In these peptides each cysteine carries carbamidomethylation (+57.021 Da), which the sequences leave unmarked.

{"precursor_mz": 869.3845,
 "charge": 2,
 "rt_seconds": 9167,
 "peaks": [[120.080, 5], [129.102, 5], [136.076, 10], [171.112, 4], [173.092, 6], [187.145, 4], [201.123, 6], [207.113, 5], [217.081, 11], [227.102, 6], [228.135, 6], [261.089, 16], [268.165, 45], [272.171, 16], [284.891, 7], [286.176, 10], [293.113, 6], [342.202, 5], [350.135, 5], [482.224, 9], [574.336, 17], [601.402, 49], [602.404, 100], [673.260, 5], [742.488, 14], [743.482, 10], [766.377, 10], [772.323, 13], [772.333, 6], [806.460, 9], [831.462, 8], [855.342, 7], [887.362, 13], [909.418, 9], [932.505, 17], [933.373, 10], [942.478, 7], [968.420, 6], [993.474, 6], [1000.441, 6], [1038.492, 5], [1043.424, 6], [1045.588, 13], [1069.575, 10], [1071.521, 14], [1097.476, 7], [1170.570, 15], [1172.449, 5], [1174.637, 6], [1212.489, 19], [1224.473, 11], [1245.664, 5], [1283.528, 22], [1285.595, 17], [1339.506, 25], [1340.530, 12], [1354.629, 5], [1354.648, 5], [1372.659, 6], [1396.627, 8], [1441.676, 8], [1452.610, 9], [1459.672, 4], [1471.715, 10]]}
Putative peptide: ATLLDGAYHEVDSSEM
ID confidence: 99%
PTMs: none
Monoisotopic mass: 1736.7563 Da
Error: -1.1 ppm
Backbone bonds with an ion: 11 of 15
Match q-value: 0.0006
Observed mass: 1736.754 Da
Order not shown by the fragments: A1-T2, G6-Y8, E15-M16
Peak assignments:
imm(Y)	136.076
b2+	173.092
y2-H2O+	261.089
b3-H2O+	268.165
b3+	286.176
int(LLD)	342.202
y8+	933.373
b9+	942.478
b10+	1071.521
b11+	1170.570
y11+	1224.473
b12+	1285.595
y12+	1339.506
b13-H2O+	1354.629
b13+	1372.659
b14-H2O+	1441.676
y13+	1452.610
b14+	1459.672

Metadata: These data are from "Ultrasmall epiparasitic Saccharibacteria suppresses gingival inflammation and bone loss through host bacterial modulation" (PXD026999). The sample analysed here came from Schaalia odontolytica. Sample details: material: cell wall; medium: brain heart infusion (BHI) broth; time: 24 h growth; extract: mutanolysin-released cell wall proteins. Proteins were cut into peptides with trypsin. Instrument | Orbitrap Fusion.